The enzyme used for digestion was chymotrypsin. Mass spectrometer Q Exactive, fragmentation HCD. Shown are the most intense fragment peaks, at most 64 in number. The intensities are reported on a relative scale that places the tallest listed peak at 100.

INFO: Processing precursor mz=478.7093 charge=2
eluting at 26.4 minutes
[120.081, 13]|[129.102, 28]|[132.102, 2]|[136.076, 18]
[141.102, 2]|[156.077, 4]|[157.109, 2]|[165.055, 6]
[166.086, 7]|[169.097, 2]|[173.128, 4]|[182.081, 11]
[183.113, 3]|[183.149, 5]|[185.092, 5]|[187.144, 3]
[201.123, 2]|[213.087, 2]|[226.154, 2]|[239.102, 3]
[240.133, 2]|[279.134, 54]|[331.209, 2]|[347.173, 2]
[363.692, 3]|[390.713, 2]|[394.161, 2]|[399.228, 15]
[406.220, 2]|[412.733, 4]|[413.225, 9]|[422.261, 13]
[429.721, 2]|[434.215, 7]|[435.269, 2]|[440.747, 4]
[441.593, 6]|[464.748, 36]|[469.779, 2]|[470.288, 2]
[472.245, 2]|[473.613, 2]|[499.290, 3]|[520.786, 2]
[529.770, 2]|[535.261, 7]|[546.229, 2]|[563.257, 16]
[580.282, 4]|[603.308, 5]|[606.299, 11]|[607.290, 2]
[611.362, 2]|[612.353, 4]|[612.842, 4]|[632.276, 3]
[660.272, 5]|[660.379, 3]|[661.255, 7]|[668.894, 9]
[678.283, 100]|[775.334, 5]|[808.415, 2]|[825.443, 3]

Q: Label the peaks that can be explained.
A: 136.076 (imm(Y)) | 182.081 (y1) | 185.092 (internal-DP-CO) | 213.087 (internal-DP) | 279.134 (y2) | 394.161 (y3) | 406.220 (a4) | 434.215 (b4) | 535.261 (a5) | 546.229 (b5-NH3) | 563.257 (b5) | 660.272 (b6-H2O) | 661.255 (b6-NH3) | 678.283 (b6) | 775.334 (b7)

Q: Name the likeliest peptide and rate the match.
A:
1. RGGYEDPY (0.99)